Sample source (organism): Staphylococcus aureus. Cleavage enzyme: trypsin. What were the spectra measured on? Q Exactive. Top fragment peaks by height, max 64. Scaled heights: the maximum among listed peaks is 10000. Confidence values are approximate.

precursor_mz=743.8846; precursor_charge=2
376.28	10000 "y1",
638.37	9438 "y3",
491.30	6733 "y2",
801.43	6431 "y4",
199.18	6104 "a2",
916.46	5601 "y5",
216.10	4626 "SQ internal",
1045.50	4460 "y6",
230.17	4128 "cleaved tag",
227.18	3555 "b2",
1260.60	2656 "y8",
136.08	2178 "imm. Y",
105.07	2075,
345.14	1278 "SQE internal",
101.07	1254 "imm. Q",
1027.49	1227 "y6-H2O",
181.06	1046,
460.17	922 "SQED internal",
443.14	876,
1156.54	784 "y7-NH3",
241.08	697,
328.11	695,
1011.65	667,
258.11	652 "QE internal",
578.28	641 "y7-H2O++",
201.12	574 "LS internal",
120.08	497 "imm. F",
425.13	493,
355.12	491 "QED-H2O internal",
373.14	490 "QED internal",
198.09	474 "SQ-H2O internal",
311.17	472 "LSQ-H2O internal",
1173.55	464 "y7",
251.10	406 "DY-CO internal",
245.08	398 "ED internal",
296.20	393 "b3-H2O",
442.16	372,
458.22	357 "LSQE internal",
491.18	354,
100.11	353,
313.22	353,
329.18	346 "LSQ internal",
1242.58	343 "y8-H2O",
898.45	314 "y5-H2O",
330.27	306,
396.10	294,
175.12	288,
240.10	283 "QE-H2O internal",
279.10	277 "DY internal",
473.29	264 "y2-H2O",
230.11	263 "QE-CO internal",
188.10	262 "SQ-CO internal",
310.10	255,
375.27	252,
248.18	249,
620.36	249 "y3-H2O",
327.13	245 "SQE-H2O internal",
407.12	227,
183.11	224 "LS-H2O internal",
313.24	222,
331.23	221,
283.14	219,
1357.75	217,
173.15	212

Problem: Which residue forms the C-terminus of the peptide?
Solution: Lysine, symbol K.

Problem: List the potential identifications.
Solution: ILSQEDYFDK[+229.1629]
Posterior probability: 0.99

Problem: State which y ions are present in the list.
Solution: y1, y2, y3, y4, y5, y6, y7 and y8.

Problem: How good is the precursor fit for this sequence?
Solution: That is an error of -0.5 ppm, since the calculated m/z is 743.8850.

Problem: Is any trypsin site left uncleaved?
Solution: Count: 0.

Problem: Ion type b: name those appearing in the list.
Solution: b2.